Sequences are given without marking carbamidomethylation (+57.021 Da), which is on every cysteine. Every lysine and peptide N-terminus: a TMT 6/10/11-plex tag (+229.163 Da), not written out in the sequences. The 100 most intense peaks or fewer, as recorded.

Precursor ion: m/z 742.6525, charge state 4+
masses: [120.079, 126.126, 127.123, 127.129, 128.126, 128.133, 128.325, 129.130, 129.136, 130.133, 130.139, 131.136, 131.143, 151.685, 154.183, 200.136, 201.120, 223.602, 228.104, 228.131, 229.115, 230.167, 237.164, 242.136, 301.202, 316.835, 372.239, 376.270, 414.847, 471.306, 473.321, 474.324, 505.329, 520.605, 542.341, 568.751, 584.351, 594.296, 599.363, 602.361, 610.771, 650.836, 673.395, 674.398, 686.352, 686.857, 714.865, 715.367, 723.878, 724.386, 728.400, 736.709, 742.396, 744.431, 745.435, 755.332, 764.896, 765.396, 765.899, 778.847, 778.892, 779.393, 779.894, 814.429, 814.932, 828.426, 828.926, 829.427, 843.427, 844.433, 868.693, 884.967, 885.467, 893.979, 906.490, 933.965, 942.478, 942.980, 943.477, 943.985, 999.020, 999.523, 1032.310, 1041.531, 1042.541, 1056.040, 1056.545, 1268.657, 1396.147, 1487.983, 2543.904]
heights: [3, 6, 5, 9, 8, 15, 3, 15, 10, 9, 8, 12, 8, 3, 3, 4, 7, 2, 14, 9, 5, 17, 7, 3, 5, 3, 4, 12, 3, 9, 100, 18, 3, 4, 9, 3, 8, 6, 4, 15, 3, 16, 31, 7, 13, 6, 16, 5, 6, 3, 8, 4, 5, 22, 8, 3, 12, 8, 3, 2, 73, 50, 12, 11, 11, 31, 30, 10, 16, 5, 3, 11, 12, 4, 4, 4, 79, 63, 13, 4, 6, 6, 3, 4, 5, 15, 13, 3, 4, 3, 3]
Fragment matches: 376.270 -> y1, 473.321 -> y2, 237.164 -> y2++, 602.361 -> y3, 673.395 -> y4, 744.431 -> y5, 301.202 -> b1, 372.239 -> b2, 471.306 -> b3, 542.341 -> b4, 599.363 -> b5, 728.400 -> b6, 843.427 -> b7, 594.296 -> b10++, 650.836 -> b11++, 686.352 -> b12++, 714.865 -> b13++, 778.892 -> b14++, 828.426 -> b15++, 884.967 -> b16++, 942.478 -> b17++, 999.020 -> b18++, 1056.040 -> b19++, 584.351 -> y3-H2O, 933.965 -> b17-NH3++, 200.136 -> int QV-CO, 201.120 -> int LD-CO, 228.131 -> int QV, 229.115 -> int LD, 230.167 -> whole tag, 126.126 -> reporter, 127.123 -> reporter, 127.129 -> reporter, 128.126 -> reporter, 128.133 -> reporter, 129.130 -> reporter, 129.136 -> reporter, 130.133 -> reporter, 130.139 -> reporter, 131.136 -> reporter, 131.143 -> reporter, 474.324 -> y2 isotope, 674.398 -> y4 isotope, 686.857 -> b12++ isotope, 715.367 -> b13++ isotope, 745.435 -> y5 isotope, 779.393 -> b14++ isotope, 779.894 -> b14++ 2nd isotope, 828.926 -> b15++ isotope, 829.427 -> b15++ 2nd isotope, 844.433 -> b7 isotope, 885.467 -> b16++ isotope, 942.980 -> b17++ isotope, 943.477 -> b17++ 2nd isotope, 943.985 -> b17++ 3rd isotope, 999.523 -> b18++ isotope, 1056.545 -> b19++ isotope
Proposed peptides:
* AAVAGEDGRMIAGQVLDINLAAEPK - 99%
Modified residues: only the fixed ones
Calculated mass: 2966.6265 Da
Mass error: -15.3 ppm
Share of listed intensity explained: 86%
Cleavages seen: 22 of 24
Organism: Mus musculus
Observed mass: 2966.581 Da
Order taken from the database: G8-M10

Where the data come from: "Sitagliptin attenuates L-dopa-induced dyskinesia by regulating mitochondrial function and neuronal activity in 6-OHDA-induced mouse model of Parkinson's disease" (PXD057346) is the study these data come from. The sample analysed here came from Mus musculus. Sample details: run type: fraction series; material: striatum; mixed conditions: vehicle + L-dopa and sitagliptin + L-dopa; fraction: fraction 03. Proteins were cut into peptides with trypsin. The instrument in this experiment was Orbitrap Exploris 240; ions were fragmented by HCD.